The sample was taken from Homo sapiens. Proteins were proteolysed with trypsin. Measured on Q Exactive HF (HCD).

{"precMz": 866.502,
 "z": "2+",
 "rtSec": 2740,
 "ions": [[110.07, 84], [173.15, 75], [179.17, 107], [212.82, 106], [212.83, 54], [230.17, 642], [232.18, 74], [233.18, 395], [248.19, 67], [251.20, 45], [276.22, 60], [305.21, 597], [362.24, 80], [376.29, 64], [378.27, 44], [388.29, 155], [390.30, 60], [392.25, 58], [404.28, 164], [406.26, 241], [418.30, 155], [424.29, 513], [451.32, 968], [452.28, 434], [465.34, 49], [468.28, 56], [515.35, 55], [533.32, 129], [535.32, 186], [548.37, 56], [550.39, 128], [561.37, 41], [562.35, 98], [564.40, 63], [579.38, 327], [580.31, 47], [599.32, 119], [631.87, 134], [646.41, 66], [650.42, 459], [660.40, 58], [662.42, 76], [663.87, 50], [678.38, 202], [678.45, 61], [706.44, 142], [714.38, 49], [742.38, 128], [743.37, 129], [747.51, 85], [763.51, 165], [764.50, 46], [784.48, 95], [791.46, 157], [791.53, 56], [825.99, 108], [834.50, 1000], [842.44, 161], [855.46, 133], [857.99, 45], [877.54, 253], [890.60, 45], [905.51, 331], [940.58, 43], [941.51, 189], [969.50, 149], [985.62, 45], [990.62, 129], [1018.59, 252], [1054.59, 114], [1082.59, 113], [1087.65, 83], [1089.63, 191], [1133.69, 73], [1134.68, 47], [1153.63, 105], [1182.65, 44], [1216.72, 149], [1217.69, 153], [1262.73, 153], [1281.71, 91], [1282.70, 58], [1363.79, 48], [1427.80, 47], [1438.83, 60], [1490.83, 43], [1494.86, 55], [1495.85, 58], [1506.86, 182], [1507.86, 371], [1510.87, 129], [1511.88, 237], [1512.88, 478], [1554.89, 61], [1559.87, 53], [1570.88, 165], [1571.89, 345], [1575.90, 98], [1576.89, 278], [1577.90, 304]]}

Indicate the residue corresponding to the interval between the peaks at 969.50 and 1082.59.
The gap equals 113.09 and corresponds to leucine or isoleucine (L/I), which has a residue mass of 113.08.

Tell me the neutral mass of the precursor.
1730.989 Da, the result of (m/z minus 1.00728) times 2.

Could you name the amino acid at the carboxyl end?
Lysine [K].

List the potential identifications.
[TMTpro]-FM[Oxidation]E[Methyl]LNLAQK[TMTpro] [0.90]

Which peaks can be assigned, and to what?
parent-CH4SO++ = 834.50, y1+ = 451.32, cleaved tag = 305.21, a1+ = 424.29, y3+ = 650.42, b1+ = 452.28, b5-CH4SO+ = 905.51, y2+ = 579.38, y5+ = 877.54, b6-CH4SO+ = 1018.59, b3-CH4SO+ = 678.38, b7-CH4SO+ = 1089.63, a5+ = 941.51, b2-CH4SO+ = 535.32, y4+ = 763.51, b4-CH4SO+ = 791.46, b8-CH4SO+ = 1217.69, y8-CH4SO+ = 1216.72, b5+ = 969.50, b4+ = 855.46, y6+ = 990.62, b3+ = 742.38, b2+ = 599.32, a6+ = 1054.59, b6+ = 1082.59, b7+ = 1153.63, y2-NH3+ = 562.35, y7+ = 1133.69, a3+ = 714.38, parent-NH3++ = 857.99, y2-H2O+ = 561.37